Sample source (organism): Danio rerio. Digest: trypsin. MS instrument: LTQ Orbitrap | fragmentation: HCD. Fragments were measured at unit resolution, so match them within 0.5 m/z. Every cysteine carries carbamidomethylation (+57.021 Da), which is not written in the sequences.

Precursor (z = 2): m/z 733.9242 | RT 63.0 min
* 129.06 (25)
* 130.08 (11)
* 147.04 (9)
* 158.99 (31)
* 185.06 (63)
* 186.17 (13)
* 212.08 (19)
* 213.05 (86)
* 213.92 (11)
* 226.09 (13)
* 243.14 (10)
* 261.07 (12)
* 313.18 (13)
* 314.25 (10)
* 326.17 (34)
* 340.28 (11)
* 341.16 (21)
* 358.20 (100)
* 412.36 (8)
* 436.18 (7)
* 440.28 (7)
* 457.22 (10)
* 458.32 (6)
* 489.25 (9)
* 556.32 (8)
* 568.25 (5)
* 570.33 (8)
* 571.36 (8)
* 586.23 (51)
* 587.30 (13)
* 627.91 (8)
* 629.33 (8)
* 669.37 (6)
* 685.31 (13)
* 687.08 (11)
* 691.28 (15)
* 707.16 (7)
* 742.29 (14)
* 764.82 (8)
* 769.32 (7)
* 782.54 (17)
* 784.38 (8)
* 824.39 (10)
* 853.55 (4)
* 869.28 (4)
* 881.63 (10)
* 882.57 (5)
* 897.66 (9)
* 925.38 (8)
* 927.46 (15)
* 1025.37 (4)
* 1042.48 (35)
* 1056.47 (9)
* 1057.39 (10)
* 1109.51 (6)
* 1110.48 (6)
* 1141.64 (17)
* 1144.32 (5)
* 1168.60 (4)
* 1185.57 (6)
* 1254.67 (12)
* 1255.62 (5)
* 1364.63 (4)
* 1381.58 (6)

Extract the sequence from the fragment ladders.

The precursor ion at m/z 733.9242 carries charge 2+, so its neutral mass is 1465.834 Da.

y ions read from the C-terminal end; the starting point is water plus a proton (19.018):
y1 147.04: +128.02 = K/Q
y2 261.07: +114.03 = N
y3 358.20: +97.13 = P
y4 489.25: +131.05 = M
y5 586.23: +96.98 = P
y6 685.31: +99.08 = V
y7 742.29: +56.98 = G
y9 927.46: +185.17 = a gap that could be A + N, or G + K/Q
y10 1042.48: +115.02 = D
y11 1141.64: +99.16 = V
y12 1254.67: +113.03 = L/I
Spacing between the final y ion and MH+: 212.17 = a gap that could be D + P, or L/I + V

The b series is read from the N-terminus and starts from a proton (1.007):
b2 213.05: +212.04 = a gap that could be D + P, or L/I + V
b3 326.17: +113.12 = L/I
b? 782.54: +456.37 = a stretch of undetermined residues
b? 881.63: +99.09 = V
b? 1109.51: +227.88 = a gap that could be D + L/I, or E + V, or M + P, or N + N
Step from the final b ion to the whole peptide (MH+ - H2O): 339.32 = a stretch of undetermined residues

Combined: [212.04 Da]LVD[185.17 Da]GVPMPN(K/Q). These steps give only the mass of each gap. Read L as L or I.

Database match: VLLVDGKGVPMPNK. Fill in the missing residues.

VL weighs 212.152, for the gap of 212.04.
GK weighs 185.116, for the gap of 185.17.
The whole peptide comes to 1465.833 Da, against 1465.834 measured.

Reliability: 0.99
Marked peaks: 129.06 (y_1-H2O), 147.04 (y_1), 185.06 (a_2), 213.05 (b_2), 243.14 (y_2-H2O), 261.07 (y_2), 326.17 (b_3), 341.16 (y_3-NH3), 358.20 (y_3), 436.18 (y_8^2), 489.25 (y_4), 568.25 (y_5-H2O), 586.23 (y_5), 587.30 (y_5+i), 627.91 (y_12^2), 685.31 (y_6), 742.29 (y_7), 782.54 (b_8), 881.63 (b_9), 882.57 (b_9+i), 927.46 (y_9), 1025.37 (y_10-NH3), 1042.48 (y_10), 1109.51 (b_11), 1141.64 (y_11), 1254.67 (y_12), 1255.62 (y_12+i)